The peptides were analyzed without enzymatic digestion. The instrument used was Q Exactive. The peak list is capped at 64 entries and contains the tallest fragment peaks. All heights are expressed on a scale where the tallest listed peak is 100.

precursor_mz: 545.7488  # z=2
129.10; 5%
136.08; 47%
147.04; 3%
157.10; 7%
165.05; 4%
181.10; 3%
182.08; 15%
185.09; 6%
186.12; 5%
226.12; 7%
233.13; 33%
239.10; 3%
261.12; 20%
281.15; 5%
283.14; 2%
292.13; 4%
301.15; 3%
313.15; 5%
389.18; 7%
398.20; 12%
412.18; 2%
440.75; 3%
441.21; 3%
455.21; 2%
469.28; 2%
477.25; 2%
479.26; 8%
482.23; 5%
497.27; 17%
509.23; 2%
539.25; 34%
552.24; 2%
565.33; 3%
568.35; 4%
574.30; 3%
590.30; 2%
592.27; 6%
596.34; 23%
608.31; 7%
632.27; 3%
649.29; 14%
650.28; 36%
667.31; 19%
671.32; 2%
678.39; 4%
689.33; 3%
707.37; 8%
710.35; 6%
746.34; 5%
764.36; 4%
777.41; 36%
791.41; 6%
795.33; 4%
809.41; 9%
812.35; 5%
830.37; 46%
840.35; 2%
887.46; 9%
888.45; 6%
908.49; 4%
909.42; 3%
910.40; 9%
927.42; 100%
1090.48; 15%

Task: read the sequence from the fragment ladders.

Since the precursor at m/z 545.7488 has charge 2+, its neutral mass is 1089.483 Da.

y series from the C-terminal end, starting value H2O + H+ (19.018):
y1 182.08: +163.06 = Y
y2 239.10: +57.02 = G
y4 482.23: +243.13 = tentatively D + K, or R + S, order unknown
y5 539.25: +57.02 = G
y6 667.31: +128.06 = Q
y7 830.37: +163.06 = Y
y8 927.42: +97.05 = P
MH+ minus the last y ion: 163.07 = Y

b-ion ladder, read starting at the N-terminus, from a single proton (1.007):
b2 261.12: +260.11 = tentatively L/I + M(+15.99), or P + Y, order unknown
b4 552.24: +291.12 = tentatively Q + Y, order unknown

So far the sequence reads YPYQG<243.13>GY, with masses in place of the unread parts.

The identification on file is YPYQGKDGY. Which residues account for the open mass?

243.13: KD, 243.122 by calculation
The peptide's calculated mass is 1089.477 Da.

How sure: 99%
Fragment matches: 136.08 = imm(Y); 182.08 = y1; 186.12 = internal GK; 233.13 = a2; 239.10 = y2; 261.12 = b2; 292.13 = internal YQ; 301.15 = internal GKD; 389.18 = internal PYQ; 455.21 = b8++; 477.25 = internal YQGK; 482.23 = y4; 539.25 = y5; 552.24 = b4; 574.30 = internal PYQGK; 649.29 = y6-H2O; 650.28 = y6-NH3; 667.31 = y6; 689.33 = internal PYQGKD; 812.35 = y7-H2O; 830.37 = y7; 910.40 = y8-NH3; 927.42 = y8; 1090.48 = prec
Another precursor seems to contribute: SPQPDGKVVY, 2+, precursor 545.29. Ions: 185.09 = b2; 281.15 = y2; 313.15 = b3; 565.33 = y5; 710.35 = b7; 777.41 = y7; 809.41 = b8; 908.49 = b9